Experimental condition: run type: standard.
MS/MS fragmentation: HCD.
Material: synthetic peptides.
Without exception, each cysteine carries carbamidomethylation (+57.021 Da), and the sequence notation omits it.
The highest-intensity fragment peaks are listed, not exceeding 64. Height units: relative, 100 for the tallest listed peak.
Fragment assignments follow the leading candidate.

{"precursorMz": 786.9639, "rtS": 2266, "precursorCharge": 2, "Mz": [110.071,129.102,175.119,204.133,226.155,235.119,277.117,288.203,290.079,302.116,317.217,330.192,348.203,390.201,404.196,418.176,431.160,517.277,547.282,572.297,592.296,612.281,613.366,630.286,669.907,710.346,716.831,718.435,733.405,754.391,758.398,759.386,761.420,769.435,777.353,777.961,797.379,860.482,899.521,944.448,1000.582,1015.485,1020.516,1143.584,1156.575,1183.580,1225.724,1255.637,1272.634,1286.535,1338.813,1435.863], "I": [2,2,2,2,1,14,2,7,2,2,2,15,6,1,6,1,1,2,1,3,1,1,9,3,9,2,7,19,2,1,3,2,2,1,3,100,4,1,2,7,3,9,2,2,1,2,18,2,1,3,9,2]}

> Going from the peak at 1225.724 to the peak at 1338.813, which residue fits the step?
The separation is 113.089, consistent with leucine or isoleucine (L/I) at residue mass 113.084.

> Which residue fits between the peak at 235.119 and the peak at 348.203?
Peak-to-peak difference 113.084; matches leucine or isoleucine (L/I), residue mass 113.084.

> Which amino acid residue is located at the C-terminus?
Residue: arginine (R).

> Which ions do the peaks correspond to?
immonium H 110.071, y1 175.119, internal PK 226.155, b2 235.119, b3-H2O 330.192, b3 348.203, y10 2+ 613.366, y11 2+ 669.907, y12 2+ 718.435, precursor-H2O 2+ 777.961, y8 1000.582, y10 1225.724, y11 1338.813, y12 1435.863

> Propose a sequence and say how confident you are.
* HPLPKTLEQLIQR - confident

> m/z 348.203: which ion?
Ion b3 is the peak at m/z 348.203: the first 3 residues (HPL), charge 1+.

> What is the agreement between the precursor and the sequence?
We calculate m/z 786.9647, so the error is -1.0 ppm.